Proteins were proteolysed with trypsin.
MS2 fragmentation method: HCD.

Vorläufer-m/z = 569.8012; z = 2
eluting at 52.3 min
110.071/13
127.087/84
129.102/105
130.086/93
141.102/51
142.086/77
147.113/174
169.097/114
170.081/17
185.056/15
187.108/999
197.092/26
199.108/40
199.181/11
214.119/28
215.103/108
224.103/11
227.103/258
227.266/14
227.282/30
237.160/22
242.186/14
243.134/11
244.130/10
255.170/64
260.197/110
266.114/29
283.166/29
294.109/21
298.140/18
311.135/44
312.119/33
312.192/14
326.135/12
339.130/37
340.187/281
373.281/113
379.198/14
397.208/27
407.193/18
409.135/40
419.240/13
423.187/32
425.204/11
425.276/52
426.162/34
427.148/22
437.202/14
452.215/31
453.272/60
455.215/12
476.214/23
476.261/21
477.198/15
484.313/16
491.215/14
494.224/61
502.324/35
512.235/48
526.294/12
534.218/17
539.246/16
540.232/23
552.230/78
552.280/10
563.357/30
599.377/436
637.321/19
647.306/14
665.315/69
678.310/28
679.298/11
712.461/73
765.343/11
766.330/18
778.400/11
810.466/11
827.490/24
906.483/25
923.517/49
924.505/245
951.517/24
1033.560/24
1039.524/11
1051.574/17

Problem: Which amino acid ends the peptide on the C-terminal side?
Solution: K, lysine.

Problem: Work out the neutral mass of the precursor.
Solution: 1137.588 Da. Working: subtract the proton mass 1.00728 from the m/z, then multiply by 2.

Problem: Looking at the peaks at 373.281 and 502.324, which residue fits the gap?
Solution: The spacing comes out at 129.043. That corresponds to glutamate (E), residue mass 129.043.

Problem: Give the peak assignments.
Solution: 129.10 = y1-H2O | 130.09 = y1-NH3 | 147.11 = y1 | 187.11 = a2 | 197.09 = b2-H2O | 199.11 = internal PE-CO | 215.10 = b2 | 227.10 = internal PE | 242.19 = y2-H2O | 243.13 = internal EL | 260.20 = y2 | 294.11 = b3-H2O | 312.12 = b3 | 326.14 = internal N[-17.0265]DL | 340.19 = internal LPE | 373.28 = y3 | 409.14 = b4-H2O | 423.19 = internal N[-17.0265]DLP | 425.20 = internal VN[-17.0265]DL | 427.15 = b4 | 453.27 = internal LPEL | 455.22 = internal DLPE | 484.31 = y4-H2O | 502.32 = y4 | 512.24 = a5 | 540.23 = b5 | 599.38 = y5 | 712.46 = y6 | 766.33 = b7 | 810.47 = y7-NH3 | 827.49 = y7 | 924.51 = y8

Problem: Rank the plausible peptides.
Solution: DVN[-17.0265]DLPELLK
Estimated confidence: high

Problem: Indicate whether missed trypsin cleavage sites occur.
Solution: No, none.